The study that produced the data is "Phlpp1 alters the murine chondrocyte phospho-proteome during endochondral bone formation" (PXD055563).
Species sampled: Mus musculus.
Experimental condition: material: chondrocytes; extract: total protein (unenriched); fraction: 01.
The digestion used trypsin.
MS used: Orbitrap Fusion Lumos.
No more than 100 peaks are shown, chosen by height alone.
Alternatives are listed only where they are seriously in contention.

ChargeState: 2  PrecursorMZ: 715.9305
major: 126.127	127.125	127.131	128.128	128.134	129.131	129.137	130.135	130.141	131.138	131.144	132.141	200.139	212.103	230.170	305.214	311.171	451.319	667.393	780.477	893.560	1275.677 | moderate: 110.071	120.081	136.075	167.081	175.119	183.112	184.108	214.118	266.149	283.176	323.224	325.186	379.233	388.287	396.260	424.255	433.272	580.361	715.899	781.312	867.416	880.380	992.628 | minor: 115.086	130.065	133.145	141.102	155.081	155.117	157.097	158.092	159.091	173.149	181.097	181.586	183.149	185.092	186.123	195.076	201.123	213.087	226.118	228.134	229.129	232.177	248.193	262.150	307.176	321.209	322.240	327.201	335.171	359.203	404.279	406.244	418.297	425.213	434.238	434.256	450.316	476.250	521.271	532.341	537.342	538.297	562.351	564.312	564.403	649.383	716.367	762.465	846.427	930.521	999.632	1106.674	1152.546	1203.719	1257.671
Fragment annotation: reporter ion at 126.13 | reporter ion at 127.13 | reporter ion at 127.13 | reporter ion at 128.13 | reporter ion at 128.13 | reporter ion at 129.13 | reporter ion at 129.14 | reporter ion at 130.14 | reporter ion at 130.14 | reporter ion at 131.14 | reporter ion at 131.14 | reporter ion at 132.14 | reporter ion at 133.15 | a2 at 200.14 | b2 at 228.13 | tag ion at 305.21 | b3-H2O at 307.18 | int(PNV) at 311.17 | b3 at 325.19 | int(NVI) at 327.20 | int(LPNV) at 424.26 | y1 at 451.32 | b5-NH3 at 521.27 | int(PNVII) at 537.34 | b5 at 538.30 | y2-H2O at 562.35 | y2 at 580.36 | y3-H2O at 649.38 | y3 at 667.39 | y4-H2O at 762.47 | y4 at 780.48 | y5 at 893.56 | y6 at 992.63 | y7 at 1106.67 | y8 at 1203.72
Possible peptides:
* NLPNVIISEK(tmtpro)	99%
Modifications: a TMTpro tag on K10; Formula: C58[13C]7H112N14[15N]2O19; Precursor mass error: -0.1 ppm; Share of listed intensity explained: 74%; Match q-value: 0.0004; Observed mass: 1429.846 Da; Stretches of unproven order: N1-L2